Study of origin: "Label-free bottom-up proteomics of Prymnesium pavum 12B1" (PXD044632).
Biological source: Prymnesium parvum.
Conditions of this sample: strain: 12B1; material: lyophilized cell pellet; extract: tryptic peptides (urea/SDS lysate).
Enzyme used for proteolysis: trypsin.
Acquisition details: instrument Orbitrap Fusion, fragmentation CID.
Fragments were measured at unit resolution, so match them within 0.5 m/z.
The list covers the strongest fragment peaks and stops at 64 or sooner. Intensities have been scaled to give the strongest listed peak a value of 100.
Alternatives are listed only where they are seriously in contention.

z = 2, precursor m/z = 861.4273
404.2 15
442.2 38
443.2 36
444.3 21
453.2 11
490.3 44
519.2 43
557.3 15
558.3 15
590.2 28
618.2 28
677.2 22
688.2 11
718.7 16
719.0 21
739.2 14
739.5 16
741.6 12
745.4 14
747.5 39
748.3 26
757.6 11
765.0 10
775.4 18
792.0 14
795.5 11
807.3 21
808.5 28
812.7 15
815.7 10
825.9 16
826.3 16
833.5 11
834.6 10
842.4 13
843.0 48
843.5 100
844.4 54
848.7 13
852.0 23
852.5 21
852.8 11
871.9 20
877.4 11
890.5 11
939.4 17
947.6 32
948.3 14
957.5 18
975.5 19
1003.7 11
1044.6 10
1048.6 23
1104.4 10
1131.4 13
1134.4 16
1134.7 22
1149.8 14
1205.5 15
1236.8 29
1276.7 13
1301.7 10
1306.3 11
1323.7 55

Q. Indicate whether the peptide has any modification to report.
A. No, none to report.

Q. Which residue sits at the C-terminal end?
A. K, lysine.

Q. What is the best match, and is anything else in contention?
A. DVALSSTTSLEQSQQK
Est. probability: 99%

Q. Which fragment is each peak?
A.
ion	m/z
y4	490.3
y6	747.5
y8	947.6
y9	1048.6
y10	1149.8
y11	1236.8
y12	1323.7
y13 2+	719.0
b8	775.4
b10	975.5
y7-NH3	843.5
b10-H2O	957.5
b13-H2O	1301.7
prec-H2O 2+	852.5
y7-NH3 isotope	844.4